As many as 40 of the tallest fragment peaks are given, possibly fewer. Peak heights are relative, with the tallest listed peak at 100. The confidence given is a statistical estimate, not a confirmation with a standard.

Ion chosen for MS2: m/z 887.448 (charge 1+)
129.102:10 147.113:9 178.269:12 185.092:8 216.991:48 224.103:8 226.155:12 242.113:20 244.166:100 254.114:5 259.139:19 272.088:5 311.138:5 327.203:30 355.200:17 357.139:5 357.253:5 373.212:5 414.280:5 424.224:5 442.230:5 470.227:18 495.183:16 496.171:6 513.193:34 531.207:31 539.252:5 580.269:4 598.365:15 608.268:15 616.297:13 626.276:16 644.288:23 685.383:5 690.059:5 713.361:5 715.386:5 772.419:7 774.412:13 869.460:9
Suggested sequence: DSSPSGIPK
Assignment confidence: 0.99
Modified residues: none | Molecular formula: C37H62N10O15 | Bond coverage: 6 of 8 | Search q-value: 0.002 | Taxon: Homo sapiens | Measured neutral mass: 886.441 Da | Order taken from the database: P4-G6
Labelled peaks:
129.102 10 y1-H2O
147.113 9 y1
178.269 12 none
185.092 8 int SP
216.991 48 none
224.103 8 int PSG-H2O
226.155 12 y2-H2O
242.113 20 int PSG
244.166 100 y2
254.114 5 none
259.139 19 none
272.088 5 none
311.138 5 none
327.203 30 none
355.200 17 int PSGI
357.139 5 none
357.253 5 y3
373.212 5 none
414.280 5 none
424.224 5 none
442.230 5 none
470.227 18 none
495.183 16 none
496.171 6 none
513.193 34 b6-H2O
531.207 31 b6
539.252 5 none
580.269 4 none
598.365 15 y6
608.268 15 none
616.297 13 a7
626.276 16 b7-H2O
644.288 23 b7
685.383 5 y7
690.059 5 none
713.361 5 none
715.386 5 none
772.419 7 y8
774.412 13 none
869.460 9 none

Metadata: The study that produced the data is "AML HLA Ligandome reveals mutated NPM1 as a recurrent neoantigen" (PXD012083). organism=Homo sapiens. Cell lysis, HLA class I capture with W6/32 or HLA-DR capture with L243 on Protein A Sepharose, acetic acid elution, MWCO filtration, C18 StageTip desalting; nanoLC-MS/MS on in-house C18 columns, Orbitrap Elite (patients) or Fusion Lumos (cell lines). Prep note: protease digestion skipped. MS/MS fragmentation: HCD.